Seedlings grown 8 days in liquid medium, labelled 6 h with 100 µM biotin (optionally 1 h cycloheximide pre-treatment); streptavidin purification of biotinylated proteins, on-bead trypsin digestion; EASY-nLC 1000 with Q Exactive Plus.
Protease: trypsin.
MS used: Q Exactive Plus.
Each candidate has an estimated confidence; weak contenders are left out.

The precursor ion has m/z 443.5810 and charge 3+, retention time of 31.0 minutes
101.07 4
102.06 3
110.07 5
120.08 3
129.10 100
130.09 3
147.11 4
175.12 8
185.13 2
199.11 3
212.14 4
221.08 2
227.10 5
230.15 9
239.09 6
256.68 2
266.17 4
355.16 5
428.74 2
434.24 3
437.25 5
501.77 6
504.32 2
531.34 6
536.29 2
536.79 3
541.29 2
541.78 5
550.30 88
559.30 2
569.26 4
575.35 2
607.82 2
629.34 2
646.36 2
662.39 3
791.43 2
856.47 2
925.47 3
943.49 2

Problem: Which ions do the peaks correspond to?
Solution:
550.30: y9²⁺
230.15: b2
175.12: y1
501.77: y8²⁺
531.34: y4
437.25: y7²⁺
355.16: internal PEQ
227.10: internal PE
541.78: y9-NH3²⁺
212.14: b2-H2O
101.07: Q immonium
569.26: internal PEQVD
266.17: y4²⁺
199.11: internal PE-CO
102.06: E immonium
541.29: y9-H2O²⁺
646.36: y5
428.74: y7-NH3²⁺
856.47: y7-NH3
629.34: y5-NH3

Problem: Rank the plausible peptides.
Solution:
1. TKPEQVDTVRR: 99%

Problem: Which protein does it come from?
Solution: RPM1-interacting protein 4 (RIN4, Q8GYN5), residues 62 to 72; number of other genes with the same peptide: 2.

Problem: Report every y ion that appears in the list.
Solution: y1, y4, y5, y7, y8 and y9.